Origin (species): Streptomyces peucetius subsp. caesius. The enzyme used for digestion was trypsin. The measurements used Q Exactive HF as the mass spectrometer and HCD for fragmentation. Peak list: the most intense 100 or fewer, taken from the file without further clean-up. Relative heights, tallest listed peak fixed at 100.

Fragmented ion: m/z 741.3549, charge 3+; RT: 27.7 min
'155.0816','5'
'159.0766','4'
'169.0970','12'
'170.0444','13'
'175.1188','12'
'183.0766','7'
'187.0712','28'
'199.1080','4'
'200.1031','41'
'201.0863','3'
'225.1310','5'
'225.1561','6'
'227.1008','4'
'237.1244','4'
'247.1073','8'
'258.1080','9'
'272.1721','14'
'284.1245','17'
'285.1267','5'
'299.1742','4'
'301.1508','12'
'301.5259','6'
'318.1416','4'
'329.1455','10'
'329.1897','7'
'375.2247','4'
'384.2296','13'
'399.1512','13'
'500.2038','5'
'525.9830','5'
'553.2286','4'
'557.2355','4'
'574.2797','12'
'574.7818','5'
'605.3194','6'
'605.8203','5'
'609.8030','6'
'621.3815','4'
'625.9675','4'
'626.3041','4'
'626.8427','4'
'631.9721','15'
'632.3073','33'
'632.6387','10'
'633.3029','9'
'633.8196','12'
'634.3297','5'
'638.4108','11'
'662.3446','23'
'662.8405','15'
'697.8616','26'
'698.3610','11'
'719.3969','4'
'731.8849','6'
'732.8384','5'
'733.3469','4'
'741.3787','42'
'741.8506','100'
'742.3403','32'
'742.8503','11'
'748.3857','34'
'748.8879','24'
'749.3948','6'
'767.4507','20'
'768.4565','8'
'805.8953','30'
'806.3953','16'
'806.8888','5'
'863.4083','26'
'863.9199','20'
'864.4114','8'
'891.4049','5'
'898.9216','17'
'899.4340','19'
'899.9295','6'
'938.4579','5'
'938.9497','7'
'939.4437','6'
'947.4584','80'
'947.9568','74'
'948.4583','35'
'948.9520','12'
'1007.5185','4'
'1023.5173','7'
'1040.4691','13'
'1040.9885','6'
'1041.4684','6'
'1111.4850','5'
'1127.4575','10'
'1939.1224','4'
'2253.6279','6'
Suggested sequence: AAGEPADDTAGGGGAAADEPLRPR
Conf.: very strong, 99%
Other possibilities: none found
PTMs: none; Matched intensity: 58%; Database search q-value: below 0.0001; Neutral mass: 2221.043 Da; Order not shown by the fragments: A1-G3, A15-D18, P20-R22
Explained peaks:
internal GE-28	159.0766
internal PA	169.0970
y1	175.1188
internal GE	187.0712
internal EP-28	199.1080
b3	200.1031
internal EP	227.1008
internal AGE	258.1080
y2	272.1721
internal GEP	284.1245
internal GEP M+1	285.1267
a4	301.1508
b4	329.1455
y6-18(2+)	375.2247
y6(2+)	384.2296
internal PADD	399.1512
y12(2+)	605.3194
y12(2+) M+1	605.8203
y5-17	621.3815
y5	638.4108
y14(2+)	662.3446
y14(2+) M+1	662.8405
y15(2+)	697.8616
y15(2+) M+1	698.3610
y16(2+)	748.3857
y16(2+) M+1	748.8879
y16(2+) M+2	749.3948
y6	767.4507
y6 M+1	768.4565
y17(2+)	805.8953
y17(2+) M+1	806.3953
y18(2+)	863.4083
y19(2+)	898.9216
y20-18(2+)	938.4579
y20-17(2+)	938.9497
y20-17(2+) M+1	939.4437
y20(2+)	947.4584
y20(2+) M+1	947.9568
y20(2+) M+2	948.4583
y20(2+) M+3	948.9520
y9-17	1007.5185
b14	1127.4575